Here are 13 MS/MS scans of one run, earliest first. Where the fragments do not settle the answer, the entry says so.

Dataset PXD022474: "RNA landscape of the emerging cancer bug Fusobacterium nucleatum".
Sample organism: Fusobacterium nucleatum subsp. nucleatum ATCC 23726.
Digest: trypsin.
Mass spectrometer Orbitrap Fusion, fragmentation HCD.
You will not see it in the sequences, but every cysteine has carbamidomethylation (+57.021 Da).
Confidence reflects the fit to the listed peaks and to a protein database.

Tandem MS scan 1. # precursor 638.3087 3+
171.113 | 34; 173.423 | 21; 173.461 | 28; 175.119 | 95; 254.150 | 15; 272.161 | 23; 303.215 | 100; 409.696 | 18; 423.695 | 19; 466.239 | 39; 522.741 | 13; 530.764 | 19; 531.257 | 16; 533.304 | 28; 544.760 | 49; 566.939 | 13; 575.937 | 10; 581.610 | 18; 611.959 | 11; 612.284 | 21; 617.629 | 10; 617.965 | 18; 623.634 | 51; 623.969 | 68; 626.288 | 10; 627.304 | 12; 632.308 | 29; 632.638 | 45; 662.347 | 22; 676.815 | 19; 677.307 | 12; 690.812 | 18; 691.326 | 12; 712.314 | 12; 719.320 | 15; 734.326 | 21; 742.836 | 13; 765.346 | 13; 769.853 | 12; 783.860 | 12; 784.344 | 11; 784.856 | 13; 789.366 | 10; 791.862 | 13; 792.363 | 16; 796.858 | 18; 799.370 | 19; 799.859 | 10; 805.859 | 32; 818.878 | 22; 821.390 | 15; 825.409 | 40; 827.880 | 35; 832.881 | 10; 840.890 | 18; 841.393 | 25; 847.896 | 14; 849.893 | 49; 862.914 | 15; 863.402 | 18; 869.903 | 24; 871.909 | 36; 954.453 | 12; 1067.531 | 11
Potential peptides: not identified

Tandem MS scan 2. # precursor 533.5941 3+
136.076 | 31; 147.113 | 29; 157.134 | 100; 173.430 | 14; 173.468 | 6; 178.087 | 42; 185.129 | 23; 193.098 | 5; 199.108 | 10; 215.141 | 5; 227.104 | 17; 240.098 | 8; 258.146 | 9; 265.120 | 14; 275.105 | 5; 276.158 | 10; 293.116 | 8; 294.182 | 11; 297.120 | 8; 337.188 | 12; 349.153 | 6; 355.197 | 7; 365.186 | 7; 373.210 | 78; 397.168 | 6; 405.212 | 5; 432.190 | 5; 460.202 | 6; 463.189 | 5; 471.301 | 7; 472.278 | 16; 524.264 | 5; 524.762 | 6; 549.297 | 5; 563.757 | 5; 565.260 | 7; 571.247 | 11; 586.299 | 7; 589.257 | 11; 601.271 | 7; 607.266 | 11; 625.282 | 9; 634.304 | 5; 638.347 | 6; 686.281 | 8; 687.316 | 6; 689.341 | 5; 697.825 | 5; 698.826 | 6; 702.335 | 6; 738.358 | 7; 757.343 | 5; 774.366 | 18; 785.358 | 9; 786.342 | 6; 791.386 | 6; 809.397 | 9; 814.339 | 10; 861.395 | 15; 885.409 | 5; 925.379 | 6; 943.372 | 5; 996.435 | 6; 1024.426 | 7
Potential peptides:
1) AIEQGYQALEVPEK plus an aluminium ion in place of three protons (+23.958 Da), site not determined	90%
Annotated peaks:
147.113	y1 +K
276.158	y2 +E
373.210	y3 +P
472.278	y4 +V
625.282	y5 +E[Cation:Al]
738.358	y6 +L
809.397	y7 +A
185.129	b2 +AI
861.395	b8
258.146	y2-H2O
355.197	y3-H2O
607.266	y5-H2O
791.386	y7-H2O
634.304	y11-H2O 2+
698.826	y12-H2O 2+
157.134	a2
199.108	internal PE-CO
227.104	internal PE
349.153	internal QGY
136.076	imm(Y)

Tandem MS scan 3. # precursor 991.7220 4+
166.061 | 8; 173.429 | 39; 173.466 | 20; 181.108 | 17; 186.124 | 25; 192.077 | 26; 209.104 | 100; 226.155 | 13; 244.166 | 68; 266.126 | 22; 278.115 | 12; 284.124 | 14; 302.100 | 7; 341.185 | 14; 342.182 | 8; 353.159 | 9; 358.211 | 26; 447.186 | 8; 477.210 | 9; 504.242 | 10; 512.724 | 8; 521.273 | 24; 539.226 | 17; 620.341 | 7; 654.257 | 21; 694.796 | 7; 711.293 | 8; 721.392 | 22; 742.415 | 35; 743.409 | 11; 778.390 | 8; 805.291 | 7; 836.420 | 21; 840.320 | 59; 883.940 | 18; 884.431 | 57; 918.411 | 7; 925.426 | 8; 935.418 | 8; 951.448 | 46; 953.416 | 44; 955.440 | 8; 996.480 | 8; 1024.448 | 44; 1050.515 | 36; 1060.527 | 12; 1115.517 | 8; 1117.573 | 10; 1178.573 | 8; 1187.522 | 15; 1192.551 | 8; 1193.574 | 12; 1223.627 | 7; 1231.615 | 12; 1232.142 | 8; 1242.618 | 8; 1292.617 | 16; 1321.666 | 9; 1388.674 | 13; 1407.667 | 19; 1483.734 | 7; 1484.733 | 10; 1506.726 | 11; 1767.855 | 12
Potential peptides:
1) AHGSGEN[Deamidated]GEIAYNSLNNIKEEVKVDNQVDDTVYNPK as its M+2 isotope	90%
Annotated peaks:
244.166	y2 +PK
358.211	y3 +N
521.273	y4 +Y
620.341	y5 +V
721.392	y6 +T
836.420	y7 +D
951.448	y8 +D
1050.515	y9 +V
1178.573	y10 +Q
1292.617	y11 +N
1407.667	y12 +D
1506.726	y13 +V
996.480	y17 2+
1060.527	y18 2+ +K
209.104	b2 +AH
266.126	b3 +G
353.159	b4 +S
539.226	b6 +GE
654.257	b7 +N[Deamidated]
840.320	b9 +GE
953.416	b10 +I
477.210	b10 2+
1024.448	b11 +A
512.724	b11 2+
1187.522	b12 +Y
694.796	b14 2+ +NS
226.155	y2-H2O
341.185	y3-NH3
504.242	y4-NH3
1767.855	y31-H2O 2+
181.108	a2
278.115	internal YN
302.100	internal GEN[Deamidated]

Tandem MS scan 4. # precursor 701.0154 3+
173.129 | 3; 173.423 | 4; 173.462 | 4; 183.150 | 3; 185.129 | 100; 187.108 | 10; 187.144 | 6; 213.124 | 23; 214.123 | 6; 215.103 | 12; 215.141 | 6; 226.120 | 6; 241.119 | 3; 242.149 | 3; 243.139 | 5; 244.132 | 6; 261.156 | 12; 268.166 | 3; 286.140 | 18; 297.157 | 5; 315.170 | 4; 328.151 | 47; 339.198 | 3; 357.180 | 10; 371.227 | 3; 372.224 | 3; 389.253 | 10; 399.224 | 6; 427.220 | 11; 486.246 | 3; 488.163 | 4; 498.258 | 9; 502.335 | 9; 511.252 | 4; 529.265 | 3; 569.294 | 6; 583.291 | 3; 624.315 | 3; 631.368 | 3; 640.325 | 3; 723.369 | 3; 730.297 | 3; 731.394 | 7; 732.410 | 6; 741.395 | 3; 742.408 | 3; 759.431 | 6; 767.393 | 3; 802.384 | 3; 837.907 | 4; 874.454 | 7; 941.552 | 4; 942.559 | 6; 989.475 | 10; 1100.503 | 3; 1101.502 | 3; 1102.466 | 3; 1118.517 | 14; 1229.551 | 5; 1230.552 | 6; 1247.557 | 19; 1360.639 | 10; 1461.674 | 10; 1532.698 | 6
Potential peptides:
1) [Delta:H(2)C(2)]-SVDVAAATLEEDDQELKNK	90%
Precursor mass error: +1.0 ppm
Annotated peaks:
261.156	y2 +NK
389.253	y3 +K
502.335	y4 +L
631.368	y5 +E
759.431	y6 +Q
874.454	y7 +D
989.475	y8 +D
1118.517	y9 +E
1247.557	y10 +E
1360.639	y11 +L
1461.674	y12 +T
802.384	y14 2+ +AA
837.907	y15 2+ +A
213.124	b2 +[Delta:H(2)C(2)]-SV
328.151	b3 +D
427.220	b4 +V
498.258	b5 +A
569.294	b6 +A
640.325	b7 +A
244.132	y2-NH3
372.224	y3-NH3
742.408	y6-NH3
486.246	y8-H2O 2+
1100.503	y9-H2O
1101.502	y9-NH3
1229.551	y10-H2O
1230.552	y10-NH3
723.369	b8-H2O
185.129	a2
399.224	a4
187.108	internal VD-CO
215.103	internal VD
242.149	internal VAA
286.140	internal DVA
371.227	internal ELK

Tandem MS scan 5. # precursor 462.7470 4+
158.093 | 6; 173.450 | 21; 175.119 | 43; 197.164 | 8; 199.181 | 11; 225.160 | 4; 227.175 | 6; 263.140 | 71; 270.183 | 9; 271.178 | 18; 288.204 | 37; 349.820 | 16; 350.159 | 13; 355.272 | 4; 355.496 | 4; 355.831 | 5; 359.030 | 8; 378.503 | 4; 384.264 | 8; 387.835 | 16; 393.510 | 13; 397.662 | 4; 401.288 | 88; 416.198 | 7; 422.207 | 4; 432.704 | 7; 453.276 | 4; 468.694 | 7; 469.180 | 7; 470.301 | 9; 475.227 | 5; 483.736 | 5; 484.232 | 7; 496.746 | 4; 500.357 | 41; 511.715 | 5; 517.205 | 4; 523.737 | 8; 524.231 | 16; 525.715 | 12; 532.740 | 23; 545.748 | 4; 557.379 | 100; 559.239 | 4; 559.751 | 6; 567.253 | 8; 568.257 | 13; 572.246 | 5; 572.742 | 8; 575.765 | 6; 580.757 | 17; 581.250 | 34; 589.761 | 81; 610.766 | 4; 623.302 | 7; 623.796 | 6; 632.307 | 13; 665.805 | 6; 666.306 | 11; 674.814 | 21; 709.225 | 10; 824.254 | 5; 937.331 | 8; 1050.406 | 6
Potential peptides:
1) KLLDQGQAGDNIGVLLR with a calcium ion in place of two protons (+37.947 Da); the site is not settled	90%
Annotated peaks:
175.119	y1 +R
288.204	y2 +L
401.288	y3 +L
500.357	y4 +V
557.379	y5 +G
355.272	b3 +KLL
470.301	b4 +D
532.740	b10 2+
589.761	b11 2+ +N
674.814	b13 2+ +IG
158.093	y1-NH3
271.178	y2-NH3
384.264	y3-NH3
225.160	b2-NH3
453.276	b4-NH3
523.737	b10-H2O 2+
524.231	b10-NH3 2+
580.757	b11-H2O 2+
581.250	b11-NH3 2+
665.805	b13-H2O 2+
666.306	b13-NH3 2+
199.181	internal LL-CO
227.175	internal LL
270.183	internal IGV

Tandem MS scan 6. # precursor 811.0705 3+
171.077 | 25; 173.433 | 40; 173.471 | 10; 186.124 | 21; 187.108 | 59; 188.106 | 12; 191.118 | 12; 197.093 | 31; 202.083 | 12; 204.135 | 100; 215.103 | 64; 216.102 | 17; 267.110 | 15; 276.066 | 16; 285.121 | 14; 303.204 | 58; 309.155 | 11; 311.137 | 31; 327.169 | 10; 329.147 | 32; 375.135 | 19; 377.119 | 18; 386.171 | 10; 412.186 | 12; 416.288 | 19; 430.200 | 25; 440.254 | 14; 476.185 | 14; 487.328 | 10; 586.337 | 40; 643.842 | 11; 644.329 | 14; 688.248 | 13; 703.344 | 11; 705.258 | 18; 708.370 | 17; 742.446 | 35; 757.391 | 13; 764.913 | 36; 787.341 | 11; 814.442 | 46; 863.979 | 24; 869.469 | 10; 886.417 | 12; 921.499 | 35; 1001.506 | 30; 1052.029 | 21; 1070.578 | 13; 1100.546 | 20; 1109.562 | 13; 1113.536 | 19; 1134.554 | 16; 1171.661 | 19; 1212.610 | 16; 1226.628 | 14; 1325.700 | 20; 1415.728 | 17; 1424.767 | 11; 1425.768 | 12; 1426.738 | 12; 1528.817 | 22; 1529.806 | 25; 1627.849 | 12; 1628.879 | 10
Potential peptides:
1) [Delta:H(2)C(2)]-TSNTCDVVLEDCRIPASALVGK	90%
Precursor mass error: +0.6 ppm
Annotated peaks:
204.135	y2 +GK
303.204	y3 +V
416.288	y4 +L
487.328	y5 +A
742.446	y8 +PAS
1171.661	y11 +CRI
586.337	y11 2+
643.842	y12 2+ +D
1415.728	y13 +E
708.370	y13 2+
1528.817	y14 +L
764.913	y14 2+
814.442	y15 2+ +V
863.979	y16 2+ +V
921.499	y17 2+ +D
1001.506	y18 2+ +C
1052.029	y19 2+ +T
215.103	b2 +[Delta:H(2)C(2)]-TS
329.147	b3 +N
430.200	b4 +T
705.258	b6 +CD
186.124	y2-H2O
1100.546	y20-NH3 2+
197.093	b2-H2O
311.137	b3-H2O
412.186	b4-H2O
1134.554	b21-NH3 2+
187.108	a2
202.083	internal SN
276.066	internal CD
327.169	internal PASA
375.135	internal CDV
440.254	internal PASAL
476.185	internal TCDV

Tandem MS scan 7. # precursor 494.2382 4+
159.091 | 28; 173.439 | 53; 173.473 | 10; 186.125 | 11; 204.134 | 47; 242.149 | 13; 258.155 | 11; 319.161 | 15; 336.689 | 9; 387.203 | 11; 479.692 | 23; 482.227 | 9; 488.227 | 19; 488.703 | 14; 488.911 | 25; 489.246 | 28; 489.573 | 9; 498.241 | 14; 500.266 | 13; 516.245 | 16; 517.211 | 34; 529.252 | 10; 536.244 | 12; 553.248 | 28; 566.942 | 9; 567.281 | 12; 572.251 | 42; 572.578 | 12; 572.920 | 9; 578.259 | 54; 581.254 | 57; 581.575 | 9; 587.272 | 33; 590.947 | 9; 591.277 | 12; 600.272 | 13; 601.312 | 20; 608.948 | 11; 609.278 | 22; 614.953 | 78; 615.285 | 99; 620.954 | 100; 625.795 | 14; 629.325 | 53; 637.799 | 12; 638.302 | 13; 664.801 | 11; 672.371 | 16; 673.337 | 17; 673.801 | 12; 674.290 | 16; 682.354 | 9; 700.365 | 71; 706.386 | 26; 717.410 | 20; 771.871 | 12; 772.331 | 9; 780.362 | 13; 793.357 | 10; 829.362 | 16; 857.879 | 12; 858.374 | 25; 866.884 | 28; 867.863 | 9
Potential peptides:
1) LTREEAIWLVNEYDGK and a calcium ion in place of two protons (+37.947 Da), position not fixed by the fragments	90%
Annotated peaks:
204.134	y2 +GK
319.161	y3 +D
482.227	y4 +Y
581.254	y9 2+
637.799	y10 2+ +I
587.272	y14 3+
620.954	y15 3+ +T
186.125	b3 2+ +LTR
629.325	b5 +EE
700.365	b6 +A
500.266	b8 2+ +IW
479.692	y8-NH3 2+
572.251	y9-H2O 2+
664.801	y11-NH3 2+
793.357	y13-H2O 2+
682.354	b6-H2O
672.371	a6
387.203	internal TRE
516.245	internal TREE
159.091	imm(W)
638.302	y10 2+ M+1

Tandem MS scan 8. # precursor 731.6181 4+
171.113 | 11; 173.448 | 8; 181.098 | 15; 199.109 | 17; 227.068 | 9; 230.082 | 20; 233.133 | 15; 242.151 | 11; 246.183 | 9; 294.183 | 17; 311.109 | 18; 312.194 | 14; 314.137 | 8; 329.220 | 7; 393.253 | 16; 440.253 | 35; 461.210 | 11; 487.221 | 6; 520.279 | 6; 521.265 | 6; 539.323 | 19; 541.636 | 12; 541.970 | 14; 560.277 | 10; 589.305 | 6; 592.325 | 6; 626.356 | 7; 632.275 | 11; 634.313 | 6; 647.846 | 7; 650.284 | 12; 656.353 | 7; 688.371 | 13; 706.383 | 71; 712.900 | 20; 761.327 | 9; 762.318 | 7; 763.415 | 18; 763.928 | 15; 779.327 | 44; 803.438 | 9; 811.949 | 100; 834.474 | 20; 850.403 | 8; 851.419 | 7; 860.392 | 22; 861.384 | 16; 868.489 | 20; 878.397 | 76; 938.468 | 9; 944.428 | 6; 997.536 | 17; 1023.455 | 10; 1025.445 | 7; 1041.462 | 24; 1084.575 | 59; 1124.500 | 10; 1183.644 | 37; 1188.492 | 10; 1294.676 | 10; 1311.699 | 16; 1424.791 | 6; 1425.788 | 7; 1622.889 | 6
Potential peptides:
1) [Acetyl]-DSNKYEVYM[Oxidation]LPTLQVSYKPTDFVK	85%
2) another sequence or form	15%
Precursor mass error: +2.5 ppm
Annotated peaks:
246.183	y2 +VK
393.253	y3 +F
706.383	y6 +PTD
834.474	y7 +K
997.536	y8 +Y
1084.575	y9 +S
1183.644	y10 +V
592.325	y10 2+
1311.699	y11 +Q
656.353	y11 2+
1424.791	y12 +L
712.900	y12 2+
763.415	y13 2+ +T
1622.889	y14 +P
811.949	y14 2+
541.636	y14 3+
868.489	y15 2+ +L
487.221	b4
650.284	b5 +Y
779.327	b6 +E
878.397	b7 +V
1041.462	b8 +Y
1188.492	b9 +M[Oxidation]
688.371	y6-H2O
1294.676	y11-NH3
647.846	y11-NH3 2+
803.438	y14-NH3 2+
227.068	b2-H2O
632.275	b5-H2O
761.327	b6-H2O
860.392	b7-H2O
1023.455	b8-H2O
1124.500	b9-CH4SO
850.403	a7
171.113	internal PT-CO
181.098	internal PT-H2O
199.109	internal PT
242.151	internal LQ
294.183	internal LPT-H2O
311.109	internal YM[Oxidation]
312.194	internal LPT
314.137	internal PTD
440.253	internal PTLQ
461.210	internal PTDF
520.279	internal KYEV
539.323	internal PTLQV
560.277	internal PTDFV
626.356	internal PTLQVS
541.970	y14 3+ M+1
1425.788	y12 M+1

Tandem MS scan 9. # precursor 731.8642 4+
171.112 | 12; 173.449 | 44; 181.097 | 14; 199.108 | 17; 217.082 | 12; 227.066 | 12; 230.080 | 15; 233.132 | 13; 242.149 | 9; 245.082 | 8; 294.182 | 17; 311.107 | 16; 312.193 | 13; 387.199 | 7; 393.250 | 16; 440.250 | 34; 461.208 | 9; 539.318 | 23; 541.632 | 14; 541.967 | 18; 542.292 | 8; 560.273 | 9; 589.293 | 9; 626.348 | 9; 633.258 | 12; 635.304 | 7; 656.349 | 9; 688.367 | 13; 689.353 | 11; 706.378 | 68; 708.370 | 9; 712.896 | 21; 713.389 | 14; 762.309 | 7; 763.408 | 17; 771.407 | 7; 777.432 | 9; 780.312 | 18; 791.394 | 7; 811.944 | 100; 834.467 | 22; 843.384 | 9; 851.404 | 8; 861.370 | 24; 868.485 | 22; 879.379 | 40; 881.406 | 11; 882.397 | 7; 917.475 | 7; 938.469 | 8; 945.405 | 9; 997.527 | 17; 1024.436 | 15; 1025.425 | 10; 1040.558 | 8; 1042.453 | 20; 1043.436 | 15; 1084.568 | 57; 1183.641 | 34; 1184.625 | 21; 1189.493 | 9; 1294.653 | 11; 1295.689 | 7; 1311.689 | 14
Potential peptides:
1) [Carbamyl]-DSNKYEVYM[Oxidation]LPTLQVSYKPTDFVK	80%
2) another sequence or form	20%
Annotated peaks:
393.250	y3 +FVK
706.378	y6 +PTD
834.467	y7 +K
997.527	y8 +Y
1084.568	y9 +S
1183.641	y10 +V
1311.689	y11 +Q
656.349	y11 2+
712.896	y12 2+ +L
763.408	y13 2+ +T
811.944	y14 2+ +P
541.632	y14 3+
868.485	y15 2+ +L
780.312	b6
879.379	b7 +V
1042.453	b8 +Y
1189.493	b9 +M[Oxidation]
688.367	y6-H2O
689.353	y6-NH3
1294.653	y11-NH3
633.258	b5-H2O
762.309	b6-H2O
861.370	b7-H2O
1024.436	b8-H2O
1025.425	b8-NH3
171.112	internal PT-CO
181.097	internal PT-H2O
199.108	internal PT
217.082	internal TD
242.149	internal LQ
294.182	internal LPT-H2O
311.107	internal YM[Oxidation]
312.193	internal LPT
440.250	internal PTLQ
539.318	internal PTLQV
560.273	internal PTDFV
626.348	internal PTLQVS
541.967	y14 3+ M+1

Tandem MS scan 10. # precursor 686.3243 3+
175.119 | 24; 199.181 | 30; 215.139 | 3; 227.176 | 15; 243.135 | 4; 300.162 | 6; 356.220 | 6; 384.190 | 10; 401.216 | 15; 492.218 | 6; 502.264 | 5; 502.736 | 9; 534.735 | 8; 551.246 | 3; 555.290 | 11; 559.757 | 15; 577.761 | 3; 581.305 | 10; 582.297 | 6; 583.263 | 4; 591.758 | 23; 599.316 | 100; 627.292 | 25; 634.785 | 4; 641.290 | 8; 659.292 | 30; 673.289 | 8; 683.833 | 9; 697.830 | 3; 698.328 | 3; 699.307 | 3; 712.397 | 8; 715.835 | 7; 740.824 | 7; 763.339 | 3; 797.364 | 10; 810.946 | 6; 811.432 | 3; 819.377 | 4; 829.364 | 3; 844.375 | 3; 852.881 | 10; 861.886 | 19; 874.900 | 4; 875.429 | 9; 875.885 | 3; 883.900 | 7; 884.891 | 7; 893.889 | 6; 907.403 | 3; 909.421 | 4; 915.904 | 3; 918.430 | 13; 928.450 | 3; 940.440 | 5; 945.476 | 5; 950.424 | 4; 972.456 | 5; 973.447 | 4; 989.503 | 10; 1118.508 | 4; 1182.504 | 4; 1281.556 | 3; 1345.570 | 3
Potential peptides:
1) ILELM[Oxidation]EAVDNYIPTPER with a calcium ion in place of two protons (+37.947 Da) (unlocalised)	90%
Annotated peaks:
175.119	y1 +R
401.216	y3 +PE
502.264	y4 +T
599.316	y5 +P
300.162	y5 2+
712.397	y6 +I
989.503	y8 +NY
915.904	y15 2+
227.176	b2 +IL
356.220	b3 +E
1182.504	b10
1345.570	b11 +Y
384.190	y3-NH3
581.305	y5-H2O
883.900	y15-CH4SO 2+
1118.508	b10-CH4SO
199.181	a2
215.139	internal LE-CO
243.135	internal LE

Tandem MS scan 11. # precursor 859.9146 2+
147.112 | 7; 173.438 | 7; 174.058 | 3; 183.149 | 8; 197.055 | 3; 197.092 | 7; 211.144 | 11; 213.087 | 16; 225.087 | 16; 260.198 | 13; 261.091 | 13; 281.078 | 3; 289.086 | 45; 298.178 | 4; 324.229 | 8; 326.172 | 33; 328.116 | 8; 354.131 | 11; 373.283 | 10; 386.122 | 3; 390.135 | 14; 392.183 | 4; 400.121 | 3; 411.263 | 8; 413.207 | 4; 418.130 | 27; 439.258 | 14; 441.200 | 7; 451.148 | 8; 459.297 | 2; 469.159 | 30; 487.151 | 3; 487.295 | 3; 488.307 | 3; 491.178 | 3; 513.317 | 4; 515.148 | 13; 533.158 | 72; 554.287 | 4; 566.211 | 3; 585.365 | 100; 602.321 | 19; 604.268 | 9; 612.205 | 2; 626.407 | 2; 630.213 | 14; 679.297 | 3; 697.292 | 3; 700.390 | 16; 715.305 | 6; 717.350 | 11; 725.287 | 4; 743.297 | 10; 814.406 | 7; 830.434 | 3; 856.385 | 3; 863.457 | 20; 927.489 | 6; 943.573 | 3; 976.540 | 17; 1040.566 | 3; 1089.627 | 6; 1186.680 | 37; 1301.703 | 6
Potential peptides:
1) [Delta:H(2)C(2)]-M[Oxidation]DEDPLLYDPDIIK	90%
Precursor mass error: +1.5 ppm
Annotated peaks:
147.112	y1 +K
260.198	y2 +I
373.283	y3 +I
488.307	y4 +D
585.365	y5 +P
700.390	y6 +D
863.457	y7 +Y
976.540	y8 +L
1089.627	y9 +L
1186.680	y10 +P
1301.703	y11 +D
174.058	b1 +[Delta:H(2)C(2)]-M[Oxidation]
289.086	b2 +D
418.130	b3 +E
533.158	b4 +D
630.213	b5 +P
743.297	b6 +L
856.385	b7 +L
225.087	b2-CH4SO
354.131	b3-CH4SO
400.121	b3-H2O
469.159	b4-CH4SO
515.148	b4-H2O
566.211	b5-CH4SO
612.205	b5-H2O
679.297	b6-CH4SO
725.287	b6-H2O
261.091	a2
390.135	a3
715.305	a6
183.149	internal PL-CO
211.144	internal PL
213.087	internal DP
324.229	internal PLL
326.172	internal DPL
328.116	internal DPD
392.183	internal LYD
439.258	internal DPLL
441.200	internal DPDI
487.295	internal PLLY
491.178	internal YDPD
602.321	internal PLLYD

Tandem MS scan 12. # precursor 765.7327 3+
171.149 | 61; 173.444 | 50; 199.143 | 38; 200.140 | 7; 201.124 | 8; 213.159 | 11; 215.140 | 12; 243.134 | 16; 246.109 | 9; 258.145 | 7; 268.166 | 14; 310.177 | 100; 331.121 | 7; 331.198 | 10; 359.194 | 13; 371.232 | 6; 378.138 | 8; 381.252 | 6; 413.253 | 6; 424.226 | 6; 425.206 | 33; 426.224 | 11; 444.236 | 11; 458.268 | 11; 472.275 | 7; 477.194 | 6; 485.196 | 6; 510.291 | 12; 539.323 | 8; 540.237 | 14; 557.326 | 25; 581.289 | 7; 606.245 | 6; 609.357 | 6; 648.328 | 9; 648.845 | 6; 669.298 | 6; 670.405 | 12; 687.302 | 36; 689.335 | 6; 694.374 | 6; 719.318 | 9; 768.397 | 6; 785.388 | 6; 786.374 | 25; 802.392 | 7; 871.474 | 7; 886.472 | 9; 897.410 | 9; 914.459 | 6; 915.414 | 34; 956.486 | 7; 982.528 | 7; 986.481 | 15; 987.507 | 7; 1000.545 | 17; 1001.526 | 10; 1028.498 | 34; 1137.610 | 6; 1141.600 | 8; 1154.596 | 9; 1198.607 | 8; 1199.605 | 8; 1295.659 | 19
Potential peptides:
1) VVTSGIITDNPGLLEVFDN[Deamidated]YK	98%
Precursor mass error: +3.5 ppm
Annotated peaks:
310.177	y2 +YK
425.206	y3 +N[Deamidated]
540.237	y4 +D
687.302	y5 +F
786.374	y6 +V
915.414	y7 +E
1028.498	y8 +L
1141.600	y9 +L
1198.607	y10 +G
1295.659	y11 +P
648.328	y11 2+
199.143	b2 +VV
557.326	b6
670.405	b7 +I
886.472	b9 +TD
1000.545	b10 +N
1154.596	b12 +PG
669.298	y5-H2O
897.410	y7-H2O
539.323	b6-H2O
982.528	b10-H2O
171.149	a2
201.124	internal VT
215.140	internal IT
243.134	internal LE
246.109	internal TSG
258.145	internal SGI
268.166	internal PGL
359.194	internal TSGI
371.232	internal SGII
381.252	internal PGLL
510.291	internal PGLLE
1199.605	y10 M+1

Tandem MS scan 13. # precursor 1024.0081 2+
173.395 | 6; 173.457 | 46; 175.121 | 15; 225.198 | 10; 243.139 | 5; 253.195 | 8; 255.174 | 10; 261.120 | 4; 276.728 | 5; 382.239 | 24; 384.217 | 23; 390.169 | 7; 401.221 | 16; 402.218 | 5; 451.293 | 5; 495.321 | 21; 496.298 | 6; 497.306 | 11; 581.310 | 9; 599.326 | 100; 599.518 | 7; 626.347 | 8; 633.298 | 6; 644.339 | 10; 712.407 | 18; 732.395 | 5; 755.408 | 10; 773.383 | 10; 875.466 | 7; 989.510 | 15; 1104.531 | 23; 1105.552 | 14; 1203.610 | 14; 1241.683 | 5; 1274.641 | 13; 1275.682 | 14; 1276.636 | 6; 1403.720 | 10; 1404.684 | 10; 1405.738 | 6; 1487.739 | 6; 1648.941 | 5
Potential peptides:
1) [Formyl]-ILELM[Oxidation]EAVDNYIPTPER	90%
Precursor mass error: +1.8 ppm
Annotated peaks:
175.121	y1 +R
401.221	y3 +PE
599.326	y5 +PT
712.407	y6 +I
875.466	y7 +Y
989.510	y8 +N
1104.531	y9 +D
1203.610	y10 +V
1274.641	y11 +A
1403.720	y12 +E
255.174	b2 +[Formyl]-IL
384.217	b3 +E
497.306	b4 +L
644.339	b5 +M[Oxidation]
773.383	b6 +E
581.310	y5-H2O